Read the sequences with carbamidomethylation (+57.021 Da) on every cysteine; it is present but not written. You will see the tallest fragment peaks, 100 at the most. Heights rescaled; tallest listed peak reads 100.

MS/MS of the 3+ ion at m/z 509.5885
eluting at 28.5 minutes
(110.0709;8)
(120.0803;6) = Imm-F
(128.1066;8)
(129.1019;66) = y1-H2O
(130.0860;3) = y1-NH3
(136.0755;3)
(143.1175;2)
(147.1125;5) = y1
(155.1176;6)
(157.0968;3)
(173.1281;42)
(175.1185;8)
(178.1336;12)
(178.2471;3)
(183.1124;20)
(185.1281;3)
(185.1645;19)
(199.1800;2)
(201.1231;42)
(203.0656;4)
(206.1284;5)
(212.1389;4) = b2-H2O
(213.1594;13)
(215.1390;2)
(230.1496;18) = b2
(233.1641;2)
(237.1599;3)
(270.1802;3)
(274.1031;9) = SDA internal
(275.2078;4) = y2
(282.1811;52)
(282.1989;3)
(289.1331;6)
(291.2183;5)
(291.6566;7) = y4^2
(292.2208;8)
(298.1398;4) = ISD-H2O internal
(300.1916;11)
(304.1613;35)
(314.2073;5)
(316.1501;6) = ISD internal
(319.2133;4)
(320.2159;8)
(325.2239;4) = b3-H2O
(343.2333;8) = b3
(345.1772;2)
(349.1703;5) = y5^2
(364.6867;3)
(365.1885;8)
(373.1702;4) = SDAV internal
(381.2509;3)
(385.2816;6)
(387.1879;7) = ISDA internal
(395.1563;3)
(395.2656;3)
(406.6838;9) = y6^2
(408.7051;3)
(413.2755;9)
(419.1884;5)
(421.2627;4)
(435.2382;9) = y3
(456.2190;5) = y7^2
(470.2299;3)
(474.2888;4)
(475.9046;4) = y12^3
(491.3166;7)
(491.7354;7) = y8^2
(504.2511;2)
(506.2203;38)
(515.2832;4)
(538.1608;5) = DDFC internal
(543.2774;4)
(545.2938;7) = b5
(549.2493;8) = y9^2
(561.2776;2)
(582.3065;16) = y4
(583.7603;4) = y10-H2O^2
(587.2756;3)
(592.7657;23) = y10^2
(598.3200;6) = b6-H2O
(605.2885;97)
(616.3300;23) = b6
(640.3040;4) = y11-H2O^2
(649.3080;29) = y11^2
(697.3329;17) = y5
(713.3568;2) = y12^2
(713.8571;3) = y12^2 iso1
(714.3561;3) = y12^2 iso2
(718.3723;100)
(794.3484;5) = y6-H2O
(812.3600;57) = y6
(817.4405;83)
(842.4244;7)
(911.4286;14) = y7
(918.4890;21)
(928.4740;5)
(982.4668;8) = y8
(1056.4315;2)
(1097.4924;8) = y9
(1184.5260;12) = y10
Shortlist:
- TKISDAVDDFCKK - 99%
Mods: only the fixed ones | Molecular formula: C65H107N17O23S | Share of listed intensity explained: 36% | Cleavages seen: 12 of 12 | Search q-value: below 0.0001 | Protein match: YtxH domain-containing protein (CLI71_02475, A0A0H5B1C9) | Order not shown by the fragments: none

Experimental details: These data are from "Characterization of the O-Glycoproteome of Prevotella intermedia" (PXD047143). The analysed material came from Prevotella intermedia ATCC 25611 = DSM 20706. Recorded for this sample: strain: ATCC 25611. Protease: trypsin. Which instrument? Orbitrap Fusion Lumos.